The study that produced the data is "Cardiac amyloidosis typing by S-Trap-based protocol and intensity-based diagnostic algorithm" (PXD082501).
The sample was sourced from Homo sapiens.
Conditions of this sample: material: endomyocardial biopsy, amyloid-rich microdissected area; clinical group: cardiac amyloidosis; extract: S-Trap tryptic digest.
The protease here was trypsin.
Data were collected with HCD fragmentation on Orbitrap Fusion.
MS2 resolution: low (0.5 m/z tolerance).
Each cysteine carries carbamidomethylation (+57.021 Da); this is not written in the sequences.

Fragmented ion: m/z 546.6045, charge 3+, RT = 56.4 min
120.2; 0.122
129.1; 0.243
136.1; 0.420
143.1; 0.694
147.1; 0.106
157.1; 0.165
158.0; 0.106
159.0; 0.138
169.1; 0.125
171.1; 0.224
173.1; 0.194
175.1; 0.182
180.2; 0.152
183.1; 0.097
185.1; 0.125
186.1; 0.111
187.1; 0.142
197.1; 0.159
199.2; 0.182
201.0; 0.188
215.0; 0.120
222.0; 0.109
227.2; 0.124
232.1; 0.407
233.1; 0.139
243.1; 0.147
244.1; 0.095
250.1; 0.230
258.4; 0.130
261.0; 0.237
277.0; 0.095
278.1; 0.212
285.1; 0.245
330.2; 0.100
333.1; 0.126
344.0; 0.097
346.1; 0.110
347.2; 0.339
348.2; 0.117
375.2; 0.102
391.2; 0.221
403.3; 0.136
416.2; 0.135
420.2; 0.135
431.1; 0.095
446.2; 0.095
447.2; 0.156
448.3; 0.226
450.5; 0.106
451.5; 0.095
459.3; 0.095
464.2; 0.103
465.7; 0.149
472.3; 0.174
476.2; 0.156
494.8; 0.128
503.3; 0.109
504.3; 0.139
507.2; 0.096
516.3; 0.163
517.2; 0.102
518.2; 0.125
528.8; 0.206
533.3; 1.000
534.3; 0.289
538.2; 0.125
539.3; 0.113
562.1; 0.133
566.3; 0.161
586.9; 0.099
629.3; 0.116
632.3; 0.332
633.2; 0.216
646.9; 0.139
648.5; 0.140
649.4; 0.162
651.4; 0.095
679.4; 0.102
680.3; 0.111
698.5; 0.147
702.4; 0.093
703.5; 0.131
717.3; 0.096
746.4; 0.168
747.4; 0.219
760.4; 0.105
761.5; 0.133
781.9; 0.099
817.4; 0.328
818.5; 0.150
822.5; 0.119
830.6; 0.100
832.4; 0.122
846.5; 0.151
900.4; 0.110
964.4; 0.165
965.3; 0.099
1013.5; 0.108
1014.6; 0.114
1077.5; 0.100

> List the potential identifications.
GLNYIIM[Oxidation]GQVGEDGR
Posterior probability: 0.99
Close rivals: nothing close

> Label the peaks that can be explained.
136.1 = imm(Y) | 143.1 = a2+ | 157.1 = y1-H2O+ | 171.1 = b2+ | 175.1 = y1+ | 232.1 = y2+ | 285.1 = b3+ | 330.2 = y3-NH3+ | 347.2 = y3+ | 448.3 = b4+ | 476.2 = y4+ | 533.3 = y5+ | 534.3 = y5+ isotope | 632.3 = y6+ | 760.4 = y7+ | 817.4 = y8+ | 818.5 = y8+ isotope | 964.4 = y9+ | 965.3 = y9+ isotope | 1077.5 = y10+

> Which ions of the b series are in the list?
b2, b3 and b4.